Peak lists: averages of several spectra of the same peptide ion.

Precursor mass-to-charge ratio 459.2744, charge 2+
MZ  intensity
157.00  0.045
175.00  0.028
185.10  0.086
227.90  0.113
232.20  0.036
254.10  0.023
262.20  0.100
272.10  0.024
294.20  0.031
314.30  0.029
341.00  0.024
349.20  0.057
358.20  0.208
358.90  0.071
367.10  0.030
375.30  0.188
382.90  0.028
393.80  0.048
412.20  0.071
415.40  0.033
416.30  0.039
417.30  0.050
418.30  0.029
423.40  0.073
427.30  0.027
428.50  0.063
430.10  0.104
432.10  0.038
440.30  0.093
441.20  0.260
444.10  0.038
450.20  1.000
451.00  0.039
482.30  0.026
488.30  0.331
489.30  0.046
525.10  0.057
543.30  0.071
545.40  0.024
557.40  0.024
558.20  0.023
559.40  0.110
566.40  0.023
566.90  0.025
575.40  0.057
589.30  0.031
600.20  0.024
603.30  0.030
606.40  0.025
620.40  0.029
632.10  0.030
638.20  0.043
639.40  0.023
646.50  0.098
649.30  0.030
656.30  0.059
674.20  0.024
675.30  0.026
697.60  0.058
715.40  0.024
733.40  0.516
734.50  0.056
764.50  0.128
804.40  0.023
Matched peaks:
175.00 → y(1)
262.20 → y(2)
375.30 → y(3)
488.30 → y(4)
559.40 → y(5)
646.50 → y(6)
733.40 → y(7)
804.40 → y(8)
185.10 → b(2)
272.10 → b(3)
430.10 → b(5)
543.30 → b(6)
656.30 → b(7)
254.10 → b(3)-H2O
412.20 → b(5)-H2O
358.20 → y(3)-NH3 or y(7)-H2O^2+
450.20 → p-H2O^2+
489.30 → y(4) M+1
734.50 → y(7) M+1
Ranking:
  LASSAILSR [0.99]
Modified residues: none | Cleavages seen: 8 of 8 | Order not fixed by the main ion series: none

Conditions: This one is from Schizosaccharomyces pombe. Note that fragmentation was by CID. Low-resolution MS/MS; allow 0.5 m/z on fragment masses.